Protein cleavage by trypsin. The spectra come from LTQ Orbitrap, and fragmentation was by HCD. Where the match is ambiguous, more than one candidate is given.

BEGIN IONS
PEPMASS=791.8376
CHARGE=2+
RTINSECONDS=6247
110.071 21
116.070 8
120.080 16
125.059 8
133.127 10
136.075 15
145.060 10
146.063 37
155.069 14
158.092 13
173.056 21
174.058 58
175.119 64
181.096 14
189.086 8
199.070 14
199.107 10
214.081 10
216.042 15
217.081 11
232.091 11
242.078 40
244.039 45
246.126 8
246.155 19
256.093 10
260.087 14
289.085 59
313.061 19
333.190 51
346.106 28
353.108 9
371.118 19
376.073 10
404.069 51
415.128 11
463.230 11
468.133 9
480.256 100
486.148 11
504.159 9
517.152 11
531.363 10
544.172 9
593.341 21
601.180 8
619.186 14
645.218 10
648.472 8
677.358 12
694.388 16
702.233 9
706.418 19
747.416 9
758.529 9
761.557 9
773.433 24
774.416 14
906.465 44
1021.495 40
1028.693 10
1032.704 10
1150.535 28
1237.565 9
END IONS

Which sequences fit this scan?
(+42.01)-MDGSEDDPTIFSAR
Reliability: 0.99

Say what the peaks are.
imm F at 120.08, internal GS at 145.06, a1+ at 146.06, y1-NH3+ at 158.09, internal DG at 173.06, b1+ at 174.06, y1+ at 175.12, internal PT-H2O at 181.10, internal SE-CO at 189.09, internal SE-H2O at 199.07, internal PT at 199.11, internal SE at 217.08, internal DGS-H2O at 242.08, y2+ at 246.16, internal DGS at 260.09, b2+ at 289.09, y3+ at 333.19, b3+ at 346.11, b4-H2O+ at 415.13, y4-NH3+ at 463.23, y4+ at 480.26, b5-H2O+ at 544.17, y5+ at 593.34, y6-NH3+ at 677.36, y6+ at 694.39, y7-H2O+ at 773.43, y7-NH3+ at 774.42, y8+ at 906.47, y9+ at 1021.50, y10+ at 1150.54, y11+ at 1237.57

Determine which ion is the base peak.
m/z 480.256 is assigned as y4+, that is, the last 4 residues (FSAR), charge 1+.

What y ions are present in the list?
y1, y2, y3, y4, y5, y6, y8, y9, y10 and y11.

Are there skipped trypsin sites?
The peptide contains none.